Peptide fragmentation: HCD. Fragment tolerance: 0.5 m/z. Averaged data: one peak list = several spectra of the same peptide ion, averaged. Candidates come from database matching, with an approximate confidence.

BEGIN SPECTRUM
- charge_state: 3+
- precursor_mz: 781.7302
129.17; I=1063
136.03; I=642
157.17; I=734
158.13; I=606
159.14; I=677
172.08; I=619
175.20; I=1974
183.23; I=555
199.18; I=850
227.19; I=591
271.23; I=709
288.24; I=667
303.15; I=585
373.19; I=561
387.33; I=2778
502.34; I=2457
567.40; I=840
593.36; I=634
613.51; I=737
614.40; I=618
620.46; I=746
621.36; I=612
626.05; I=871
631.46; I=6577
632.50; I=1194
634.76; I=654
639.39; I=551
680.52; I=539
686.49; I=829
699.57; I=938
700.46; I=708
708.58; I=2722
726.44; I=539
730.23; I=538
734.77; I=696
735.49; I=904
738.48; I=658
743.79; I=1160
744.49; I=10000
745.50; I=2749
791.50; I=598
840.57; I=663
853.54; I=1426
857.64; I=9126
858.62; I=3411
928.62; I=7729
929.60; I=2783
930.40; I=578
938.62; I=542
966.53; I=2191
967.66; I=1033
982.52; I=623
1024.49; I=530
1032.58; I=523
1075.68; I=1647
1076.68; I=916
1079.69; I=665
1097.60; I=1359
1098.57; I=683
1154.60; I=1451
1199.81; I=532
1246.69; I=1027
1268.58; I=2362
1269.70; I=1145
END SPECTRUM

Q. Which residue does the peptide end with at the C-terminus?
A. The residue is arginine (R).

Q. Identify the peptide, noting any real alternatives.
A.
1. GTQSGAHVDIMGNFALIEDVIR 0.99

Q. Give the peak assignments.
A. 157.17 = y1-H2O, 159.14 = b2, 175.20 = y1, 271.23 = y2-NH3, 288.24 = y2, 387.33 = y3, 502.34 = y4 or b6, 626.05 = b13-H2O²⁺, 631.46 = y5, 632.50 = y5 M+1, 634.76 = b13²⁺, 639.39 = b7, 686.49 = y19³⁺, 699.57 = b14-H2O²⁺, 708.58 = b14²⁺, 726.44 = y6-H2O, 738.48 = b8, 743.79 = b15²⁺, 744.49 = y6, 745.50 = y6 M+1, 791.50 = b16-H2O²⁺, 840.57 = y7-NH3, 857.64 = y7, 858.62 = y7 M+1, 928.62 = y8, 929.60 = y8 M+1, 966.53 = b10, 967.66 = b10 M+1, 1075.68 = y9, 1076.68 = y9 M+1, 1097.60 = b11, 1098.57 = b11 M+1, 1154.60 = b12, 1246.69 = y11, 1268.58 = b13, 1269.70 = b13 M+1